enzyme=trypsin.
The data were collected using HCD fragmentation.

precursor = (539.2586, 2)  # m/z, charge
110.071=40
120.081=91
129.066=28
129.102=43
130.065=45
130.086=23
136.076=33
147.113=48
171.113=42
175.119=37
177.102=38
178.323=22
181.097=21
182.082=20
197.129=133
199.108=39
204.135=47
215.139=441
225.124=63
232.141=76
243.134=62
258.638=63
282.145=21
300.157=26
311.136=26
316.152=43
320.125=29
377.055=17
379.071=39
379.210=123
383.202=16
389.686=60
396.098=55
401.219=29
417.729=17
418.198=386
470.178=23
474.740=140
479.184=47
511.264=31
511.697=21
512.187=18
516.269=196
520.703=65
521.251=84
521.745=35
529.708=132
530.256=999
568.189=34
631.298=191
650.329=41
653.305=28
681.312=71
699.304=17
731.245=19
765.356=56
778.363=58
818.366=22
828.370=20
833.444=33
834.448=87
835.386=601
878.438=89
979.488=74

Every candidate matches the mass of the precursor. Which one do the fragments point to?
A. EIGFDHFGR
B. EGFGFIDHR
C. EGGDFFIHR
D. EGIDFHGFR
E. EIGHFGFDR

Chosen: A (EIGFDHFGR). Tally of matched b and y ions: 15 for A, 2 for B, 2 for C, 9 for D and 8 for E.

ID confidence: high
Fragment ions: {"110.071": "immonium H", "120.081": "immonium F", "171.113": "int IG", "175.119": "y1", "215.139": "a2", "225.124": "b2-H2O", "232.141": "y2", "243.134": "b2", "258.638": "y4++", "282.145": "b3-H2O", "300.157": "b3", "316.152": "y5++", "320.125": "int GFD", "379.210": "y3", "389.686": "y6++", "418.198": "y7++", "474.740": "y8++", "516.269": "y4", "530.256": "p-H2O++", "631.298": "y5", "699.304": "b6", "778.363": "y6", "818.366": "y7-NH3", "828.370": "b7-H2O", "835.386": "y7"}